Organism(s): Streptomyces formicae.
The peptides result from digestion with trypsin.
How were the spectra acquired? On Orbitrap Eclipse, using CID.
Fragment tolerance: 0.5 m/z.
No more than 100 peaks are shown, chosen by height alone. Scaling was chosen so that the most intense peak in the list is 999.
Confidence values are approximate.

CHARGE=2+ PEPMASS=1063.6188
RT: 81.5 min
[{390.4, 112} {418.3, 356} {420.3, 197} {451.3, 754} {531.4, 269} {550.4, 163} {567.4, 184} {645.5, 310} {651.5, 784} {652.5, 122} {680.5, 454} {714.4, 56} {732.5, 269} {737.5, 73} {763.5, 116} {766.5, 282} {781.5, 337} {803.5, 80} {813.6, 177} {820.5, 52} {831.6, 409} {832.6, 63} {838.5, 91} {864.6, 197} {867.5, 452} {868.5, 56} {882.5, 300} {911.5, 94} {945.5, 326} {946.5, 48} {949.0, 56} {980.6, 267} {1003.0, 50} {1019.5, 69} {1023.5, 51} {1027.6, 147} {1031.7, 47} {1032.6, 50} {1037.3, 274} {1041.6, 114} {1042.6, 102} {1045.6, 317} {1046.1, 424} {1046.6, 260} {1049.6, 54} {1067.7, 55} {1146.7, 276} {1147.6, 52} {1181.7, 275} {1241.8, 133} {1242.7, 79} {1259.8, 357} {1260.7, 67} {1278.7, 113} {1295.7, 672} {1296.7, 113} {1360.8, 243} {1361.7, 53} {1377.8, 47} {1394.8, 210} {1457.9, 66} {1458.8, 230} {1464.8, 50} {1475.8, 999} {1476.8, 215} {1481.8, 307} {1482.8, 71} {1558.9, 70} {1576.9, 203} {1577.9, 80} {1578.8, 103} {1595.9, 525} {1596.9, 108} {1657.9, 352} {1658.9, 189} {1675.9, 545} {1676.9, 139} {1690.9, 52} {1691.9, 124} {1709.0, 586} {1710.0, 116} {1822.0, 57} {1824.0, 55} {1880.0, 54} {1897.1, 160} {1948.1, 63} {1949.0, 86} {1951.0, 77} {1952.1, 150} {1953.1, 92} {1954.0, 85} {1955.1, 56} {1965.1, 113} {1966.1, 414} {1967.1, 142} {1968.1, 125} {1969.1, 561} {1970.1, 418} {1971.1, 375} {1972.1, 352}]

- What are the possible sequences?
  [+304.2071]-ILNSVNNSLTDTVK[+304.2071] (prob. 0.99)

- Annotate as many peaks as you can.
  a1 390.4, b1 418.3, y1 451.3, b2 531.4, y2 550.4, b3 645.5, y3 651.5, y3 M+1 652.5, b4-H2O 714.4, b4 732.5, y4 766.5, a5 803.5, b5-H2O 813.6, b5 831.6, b5 M+1 832.6, y5 867.5, y5 M+1 868.5, b6 945.5, b6 M+1 946.5, y6 980.6, a7 1031.7, b7-H2O 1041.6, y7-H2O 1049.6, y7 1067.7, b8 1146.7, b8 M+1 1147.6, y8 1181.7, b9-H2O 1241.8, b9 1259.8, b9 M+1 1260.7, y9-NH3 1278.7, y9 1295.7, y9 M+1 1296.7, b10 1360.8, b10 M+1 1361.7, y10-NH3 1377.8, y10 1394.8, b11-H2O 1457.9, b11-NH3 1458.8, y11-NH3 1464.8, b11 1475.8, b11 M+1 1476.8, y11 1481.8, y11 M+1 1482.8, b12-H2O 1558.9, b12 1576.9, y12-NH3 1578.8, y12 1595.9, y12 M+1 1596.9, b13-H2O 1657.9, b13 1675.9, b13 M+1 1676.9, y13-H2O 1690.9, y13-NH3 1691.9, y13 1709.0, y13 M+1 1710.0

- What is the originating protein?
  TetR-family transcriptional regulator (KY5_3526, A0A291QAR2), residues 108 to 121.

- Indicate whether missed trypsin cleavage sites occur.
  Zero missed sites.

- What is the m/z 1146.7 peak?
  That's b8 at m/z 1146.7, in other words the first 8 residues (ILNSVNNS), charge 1+.

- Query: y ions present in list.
  y1, y2, y3, y4, y5, y6, y7, y8, y9, y10, y11, y12 and y13.